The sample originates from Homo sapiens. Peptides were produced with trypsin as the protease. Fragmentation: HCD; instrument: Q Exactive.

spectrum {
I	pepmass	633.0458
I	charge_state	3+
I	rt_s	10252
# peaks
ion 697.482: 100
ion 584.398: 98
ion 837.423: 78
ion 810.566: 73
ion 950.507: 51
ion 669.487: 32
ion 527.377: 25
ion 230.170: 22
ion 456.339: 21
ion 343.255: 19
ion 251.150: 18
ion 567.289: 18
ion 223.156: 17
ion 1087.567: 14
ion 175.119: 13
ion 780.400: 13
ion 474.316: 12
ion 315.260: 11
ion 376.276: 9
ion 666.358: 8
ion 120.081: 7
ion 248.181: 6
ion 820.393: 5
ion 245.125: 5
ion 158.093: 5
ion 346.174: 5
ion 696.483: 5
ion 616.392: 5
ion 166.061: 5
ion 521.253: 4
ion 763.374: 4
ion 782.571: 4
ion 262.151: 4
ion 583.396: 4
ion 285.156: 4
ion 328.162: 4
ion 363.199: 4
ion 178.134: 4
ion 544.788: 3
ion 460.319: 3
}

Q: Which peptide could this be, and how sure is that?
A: (tmt)-ILAGILHLGNVGFTSR
Posterior probability: 0.99

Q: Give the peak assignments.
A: imm(F) 120.081, y1-NH3 158.093, y1 175.119, internal LH-CO 223.156, cleaved tag 230.170, y2-NH3 245.125, internal LH 251.150, y2 262.151, internal LGN 285.156, a1 315.260, internal GNVG 328.162, b1 343.255, y3-NH3 346.174, y3 363.199, b2 456.339, b7(2+) 474.316, b3 527.377, y5 567.289, b4 584.398, b10(2+) 616.392, y6 666.358, a5 669.487, b5 697.482, y7-NH3 763.374, y7 780.400, a6 782.571, b6 810.566, y8-NH3 820.393, y8 837.423, y9 950.507, y10 1087.567

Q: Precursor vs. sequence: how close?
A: +0.4 ppm, based on a calculated m/z of 633.0455.